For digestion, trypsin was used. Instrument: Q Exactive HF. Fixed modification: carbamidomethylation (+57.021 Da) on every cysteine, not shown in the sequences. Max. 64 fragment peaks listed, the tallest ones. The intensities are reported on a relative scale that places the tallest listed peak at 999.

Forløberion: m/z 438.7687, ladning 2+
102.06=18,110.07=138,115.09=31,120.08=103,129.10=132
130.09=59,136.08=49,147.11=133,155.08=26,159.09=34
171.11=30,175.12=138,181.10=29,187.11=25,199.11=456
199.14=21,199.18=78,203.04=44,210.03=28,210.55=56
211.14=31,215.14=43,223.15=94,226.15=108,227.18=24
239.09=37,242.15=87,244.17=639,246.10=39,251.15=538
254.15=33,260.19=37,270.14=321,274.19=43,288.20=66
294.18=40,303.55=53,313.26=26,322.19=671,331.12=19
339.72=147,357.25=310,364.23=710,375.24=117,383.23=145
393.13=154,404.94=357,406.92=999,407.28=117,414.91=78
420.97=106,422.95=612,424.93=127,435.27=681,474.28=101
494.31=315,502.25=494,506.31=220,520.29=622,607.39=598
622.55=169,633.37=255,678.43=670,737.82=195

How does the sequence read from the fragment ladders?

A neutral mass of 875.523 Da follows from the precursor at m/z 438.7687 with charge 2+.

With water plus a proton (19.018) as the starting point, the y ladder from the C-terminus reads:
y1 147.11: +128.09 = K
y2 244.17: +97.06 = P
y3 357.25: +113.08 = L/I
y4 494.31: +137.06 = H
y5 607.39: +113.08 = L/I
y6 678.43: +71.04 = A
Remainder from the last y ion to MH+: 198.10 = perhaps P + T (order unknown)

b ions: N-terminus first, starting mass one proton (1.007):
b2 199.11: +198.10 = perhaps P + T (order unknown)
b3 270.14: +71.03 = A
b4 383.23: +113.09 = L/I
b5 520.29: +137.06 = H
b6 633.37: +113.08 = L/I
The whole peptide (MH+ - H2O) lies 225.15 above the last b ion, matching perhaps K + P (order unknown)

Combined: [198.10 Da]ALHLPK. These steps give only the mass of each gap. L stands for leucine or isoleucine, which have the same mass.

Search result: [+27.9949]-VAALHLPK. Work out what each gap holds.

Gap 198.10 -> [+27.9949]-VA (198.100)
Its calculated mass is 875.523 Da, and the precursor gives 875.523.

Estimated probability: 85%
Matched peaks: 110.07 immonium H; 129.10 y1-H2O; 130.09 y1-NH3; 147.11 y1; 171.11 a2; 181.10 b2-H2O; 199.11 b2; 226.15 y2-H2O; 242.15 a3; 244.17 y2; 270.14 b3; 322.19 int(ALH); 339.72 y6^2; 357.25 y3; 364.23 int(LHL); 375.24 y7^2; 383.23 b4; 435.27 int(ALHL); 494.31 y4; 520.29 b5; 607.39 y5; 633.37 b6; 678.43 y6